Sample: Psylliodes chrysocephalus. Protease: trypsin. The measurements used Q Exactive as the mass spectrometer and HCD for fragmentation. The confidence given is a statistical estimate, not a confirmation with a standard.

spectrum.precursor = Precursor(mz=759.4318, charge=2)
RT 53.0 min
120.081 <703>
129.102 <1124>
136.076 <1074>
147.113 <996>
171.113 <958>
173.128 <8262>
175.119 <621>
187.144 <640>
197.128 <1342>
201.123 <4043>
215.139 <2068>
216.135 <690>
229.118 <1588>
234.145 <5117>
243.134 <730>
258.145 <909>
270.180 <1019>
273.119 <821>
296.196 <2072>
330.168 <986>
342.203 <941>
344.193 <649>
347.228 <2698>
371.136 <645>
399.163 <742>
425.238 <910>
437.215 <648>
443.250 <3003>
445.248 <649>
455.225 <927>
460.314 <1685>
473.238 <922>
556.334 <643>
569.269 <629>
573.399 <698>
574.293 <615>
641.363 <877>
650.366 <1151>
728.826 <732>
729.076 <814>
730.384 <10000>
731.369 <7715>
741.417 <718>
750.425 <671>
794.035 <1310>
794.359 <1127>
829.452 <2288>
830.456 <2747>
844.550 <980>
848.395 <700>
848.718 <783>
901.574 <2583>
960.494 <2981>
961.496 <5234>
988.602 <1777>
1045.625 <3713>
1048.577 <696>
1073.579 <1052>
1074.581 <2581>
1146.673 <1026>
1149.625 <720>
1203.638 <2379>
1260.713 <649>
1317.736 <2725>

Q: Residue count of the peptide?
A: 17 residues.

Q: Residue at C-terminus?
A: Lysine [K].

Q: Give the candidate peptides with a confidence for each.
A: SLGGGTGSGLGTLLISK, probability 99%

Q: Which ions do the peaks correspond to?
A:
147.113  y(1) +K
234.145  y(2) +S
347.228  y(3) +I
460.314  y(4) +L
573.399  y(5) +L
844.550  y(8) +LGT
901.574  y(9) +G
988.602  y(10) +S
1045.625  y(11) +G
1146.673  y(12) +T
1260.713  y(14) +GG
1317.736  y(15) +G
201.123  b(2) +SL
258.145  b(3) +G
473.238  b(6) +GGT
129.102  y(1)-H2O
216.135  y(2)-H2O
650.366  y(15)-H2O++
455.225  b(6)-H2O
173.128  a(2)
750.425  precursor-H2O++
273.119  internal-GGGT

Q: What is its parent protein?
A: Tubulin beta chain (PSYICH_LOCUS1934, A0A9P0G891), residues 138 to 154.

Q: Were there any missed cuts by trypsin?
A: Count: 0.

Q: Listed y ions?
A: y1, y2, y3, y4, y5, y8, y9, y10, y11, y12, y14 and y15.

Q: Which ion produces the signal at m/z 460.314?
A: The peak at m/z 460.314 is assigned to y(4), which represents the last 4 residues (LISK), charge 1+.